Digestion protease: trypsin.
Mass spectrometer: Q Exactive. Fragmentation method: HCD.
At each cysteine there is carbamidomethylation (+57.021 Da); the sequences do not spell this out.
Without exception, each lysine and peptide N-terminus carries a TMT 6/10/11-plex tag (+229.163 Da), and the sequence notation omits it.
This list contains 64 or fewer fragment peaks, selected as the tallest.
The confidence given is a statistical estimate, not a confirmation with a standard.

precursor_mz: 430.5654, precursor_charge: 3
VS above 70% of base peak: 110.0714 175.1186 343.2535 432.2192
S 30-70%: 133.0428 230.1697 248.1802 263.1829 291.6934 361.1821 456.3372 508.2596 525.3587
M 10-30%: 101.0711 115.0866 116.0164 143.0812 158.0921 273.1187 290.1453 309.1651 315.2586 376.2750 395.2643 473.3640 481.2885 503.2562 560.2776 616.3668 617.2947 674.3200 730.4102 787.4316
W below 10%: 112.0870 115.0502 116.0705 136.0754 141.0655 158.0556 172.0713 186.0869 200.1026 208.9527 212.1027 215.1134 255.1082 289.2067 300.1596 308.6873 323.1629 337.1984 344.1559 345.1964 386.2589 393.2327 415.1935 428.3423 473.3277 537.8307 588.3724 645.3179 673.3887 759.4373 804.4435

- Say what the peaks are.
  175.1186 → y1 +R
290.1453 → y2 +D
361.1821 → y3 +A
432.2192 → y4 +A
503.2562 → y5 +A
560.2776 → y6 +G
617.2947 → y7 +G
674.3200 → y8 +G
343.2535 → b1 +L
456.3372 → b2 +L
616.3668 → b3 +C
673.3887 → b4 +G
730.4102 → b5 +G
787.4316 → b6 +G
158.0921 → y1-NH3
273.1187 → y2-NH3
344.1559 → y3-NH3
415.1935 → y4-NH3
315.2586 → a1
428.3423 → a2
588.3724 → a3
759.4373 → a6
115.0502 → internal GG
115.0866 → internal AA-CO
143.0812 → internal AA
172.0713 → internal GGG
186.0869 → internal GGA
200.1026 → internal GAA
112.0870 → Imm-R-NH3
133.0428 → Imm-C(cam)
230.1697 → cleaved tag

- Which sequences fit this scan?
  LLCGGGAAADR
Match confidence: near certain, 99%
Other contenders: none close

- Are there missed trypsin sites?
  Zero missed sites.

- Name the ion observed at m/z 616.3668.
  m/z 616.3668 is labelled b3, which refers to the first 3 residues (LLC), charge 1+.

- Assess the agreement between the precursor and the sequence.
  The error is -1.3 ppm relative to the theoretical m/z of 430.5660.